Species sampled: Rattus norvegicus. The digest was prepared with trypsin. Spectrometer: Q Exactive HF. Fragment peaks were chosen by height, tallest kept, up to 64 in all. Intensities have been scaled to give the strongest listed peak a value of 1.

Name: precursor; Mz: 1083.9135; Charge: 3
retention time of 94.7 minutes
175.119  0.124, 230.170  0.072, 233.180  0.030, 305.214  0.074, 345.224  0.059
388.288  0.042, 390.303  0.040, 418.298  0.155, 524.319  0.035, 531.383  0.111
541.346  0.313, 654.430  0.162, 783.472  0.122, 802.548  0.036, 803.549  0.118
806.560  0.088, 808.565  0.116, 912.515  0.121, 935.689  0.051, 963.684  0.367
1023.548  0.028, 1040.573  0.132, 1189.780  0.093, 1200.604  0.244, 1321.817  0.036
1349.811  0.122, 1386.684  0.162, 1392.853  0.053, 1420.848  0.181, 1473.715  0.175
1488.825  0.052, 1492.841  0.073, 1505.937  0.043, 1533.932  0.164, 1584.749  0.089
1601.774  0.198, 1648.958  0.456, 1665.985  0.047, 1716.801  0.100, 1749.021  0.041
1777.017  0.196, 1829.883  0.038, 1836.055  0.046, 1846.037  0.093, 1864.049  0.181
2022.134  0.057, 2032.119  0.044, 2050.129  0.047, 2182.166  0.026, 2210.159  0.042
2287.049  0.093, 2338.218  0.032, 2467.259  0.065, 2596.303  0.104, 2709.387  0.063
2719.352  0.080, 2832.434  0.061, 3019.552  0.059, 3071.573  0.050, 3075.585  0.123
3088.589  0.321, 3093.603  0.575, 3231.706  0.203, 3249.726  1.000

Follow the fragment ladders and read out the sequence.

From precursor m/z 1083.9135 and charge 3+, the neutral mass comes to 3248.719 Da.

y series, read from the C-terminus, beginning at water plus a proton (19.018):
y1 175.119: +156.101 = R
y3 345.224: +170.105 = possibly A + V, or G + L/I
y5 541.346: +196.122 = possibly P + V
y6 654.430: +113.084 = L/I
y7 783.472: +129.042 = E
y8 912.515: +129.043 = E
y9 1040.573: +128.058 = Q
y10 1200.604: +160.031 = C(+57.02)
y11 1386.684: +186.080 = W
y12 1473.715: +87.031 = S
y13 1601.774: +128.059 = Q
y14 1716.801: +115.027 = D
y15 1829.883: +113.082 = L/I
y? 2287.049: +457.166 = a gap that this step does not resolve
y? 2719.352: +432.303 = K(+304.21)
y? 2832.434: +113.082 = L/I
From the last y ion to the intact peptide (MH+): 417.29 = L/I with the terminal +304.21

b ions in order from the N-terminus, measured from a proton (1.007):
b1 418.298: +417.291 = L/I with the terminal +304.21
b2 531.383: +113.085 = L/I
b3 963.684: +432.301 = K(+304.21)
b5 1189.780: +226.096 = possibly E + P
b6 1349.811: +160.031 = C(+57.02)
b7 1420.848: +71.037 = A
b8 1533.932: +113.084 = L/I
b9 1648.958: +115.026 = D
b10 1777.017: +128.059 = Q
b11 1864.049: +87.032 = S
b12 2050.129: +186.080 = W
b13 2210.159: +160.030 = C(+57.02)
b14 2338.218: +128.059 = Q
b15 2467.259: +129.041 = E
b16 2596.303: +129.044 = E
b17 2709.387: +113.084 = L/I

Partial sequence: [+304.2071]-LLK[+304.2071][226.096]C[+57.0215]ALDQSWC[+57.0215]QEEL[196.122][170.105]R. L = Leu or Ile.

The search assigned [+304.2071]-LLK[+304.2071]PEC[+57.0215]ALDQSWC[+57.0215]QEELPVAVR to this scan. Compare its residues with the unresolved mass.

The gap of 226.096 is PE, calculated 226.095.
The gap of 196.122 is PV, calculated 196.121.
The gap of 170.105 is AV, calculated 170.106.
Calculated mass 3248.718 Da; observed 3248.719 Da.

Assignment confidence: firm
Annotated peaks:
3249.726: parent
1648.958: b9
963.684: b3
541.346: y5
1200.604: y10
1601.774: y13
1777.017: b10
1420.848: b7
1864.049: b11
1473.715: y12
1533.932: b8
654.430: y6
1386.684: y11
418.298: b1
1040.573: y9
175.119: y1
1349.811: b6
783.472: y7
912.515: y8
531.383: b2
2596.303: b16
1716.801: y14
1846.037: b11-H2O
2287.049: y19
1189.780: b5
1584.749: y13-NH3
2719.352: y20
305.214: intact tag
2467.259: b15
2709.387: b17
2832.434: y21
345.224: y3
2022.134: a12
1392.853: a7
935.689: a3
2050.129: b12
1836.055: a11
2032.119: b12-H2O
1505.937: a8
2210.159: b13
1749.021: a10
390.303: a1
1829.883: y15
1321.817: a6
524.319: y5-NH3
2338.218: b14
1023.548: y9-NH3
2182.166: a13